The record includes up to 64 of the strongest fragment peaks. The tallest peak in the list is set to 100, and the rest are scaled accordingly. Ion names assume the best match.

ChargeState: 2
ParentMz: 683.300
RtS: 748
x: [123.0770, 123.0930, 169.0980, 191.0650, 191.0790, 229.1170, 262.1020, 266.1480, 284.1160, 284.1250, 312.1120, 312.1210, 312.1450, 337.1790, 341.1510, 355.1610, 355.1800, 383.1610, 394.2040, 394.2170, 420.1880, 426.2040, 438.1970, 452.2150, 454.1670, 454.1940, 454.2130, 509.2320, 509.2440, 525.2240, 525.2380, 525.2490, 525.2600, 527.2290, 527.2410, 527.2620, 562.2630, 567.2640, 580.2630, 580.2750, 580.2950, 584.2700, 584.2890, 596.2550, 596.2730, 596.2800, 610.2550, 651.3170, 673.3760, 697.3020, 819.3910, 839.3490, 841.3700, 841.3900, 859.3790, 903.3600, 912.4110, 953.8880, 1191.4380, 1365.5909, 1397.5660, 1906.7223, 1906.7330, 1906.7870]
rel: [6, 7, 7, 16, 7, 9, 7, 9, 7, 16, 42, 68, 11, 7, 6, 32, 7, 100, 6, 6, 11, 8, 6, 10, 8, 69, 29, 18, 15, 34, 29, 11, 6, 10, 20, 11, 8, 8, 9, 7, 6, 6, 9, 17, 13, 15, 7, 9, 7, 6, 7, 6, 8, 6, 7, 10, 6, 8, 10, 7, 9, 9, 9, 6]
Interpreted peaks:
191.0650	y2 +DG
262.1020	y3 +A
527.2410	y6 +PPA
584.2700	y7 +G
841.3700	y10 +AAD
912.4110	y11 +A
312.1210	b3 +[Gln->pyro-Glu]-QEA
383.1610	b4 +A
454.1940	b5 +A
525.2240	b6 +A
596.2730	b7 +A
839.3490	b10 +ADG
509.2320	y6-H2O
284.1250	a3
355.1610	a4
1365.5909	p
169.0980	PA internal
266.1480	PPA internal
452.2150	PPAAD internal
Best hit: [Gln->pyro-Glu]-QEAAAAAADGPPAADG (very high)
PTMs: cyclisation to pyroglutamate on the N-terminus
Elemental formula: C56H84N16O24
Intensity explained: 50%
Cleavages seen: 9 of 15
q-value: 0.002
Protein: Thioredoxin domain-containing protein 5 (TXNDC5, Q8NBS9)
Location: 39-54
Organism: Homo sapiens
Observed mass: 1364.585 Da

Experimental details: Organism(s): Homo sapiens. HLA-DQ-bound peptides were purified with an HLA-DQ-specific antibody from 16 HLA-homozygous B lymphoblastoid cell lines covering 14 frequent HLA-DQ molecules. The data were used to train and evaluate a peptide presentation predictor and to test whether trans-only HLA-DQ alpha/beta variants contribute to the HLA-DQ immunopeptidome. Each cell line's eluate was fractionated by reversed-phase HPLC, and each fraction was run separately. Sample details: run type: fraction series; strain: IHW09090; material: HLA-homozygous B lymphoblastoid cells; medium: RPMI with 15% fetal bovine serum and sodium pyruvate; extract: HLA-DQ-bound peptides (SPVL3 antibody affinity eluate); fraction: RP-HPLC fraction 16. These are peptides measured without any protease digest. Spectra from TripleTOF 5600.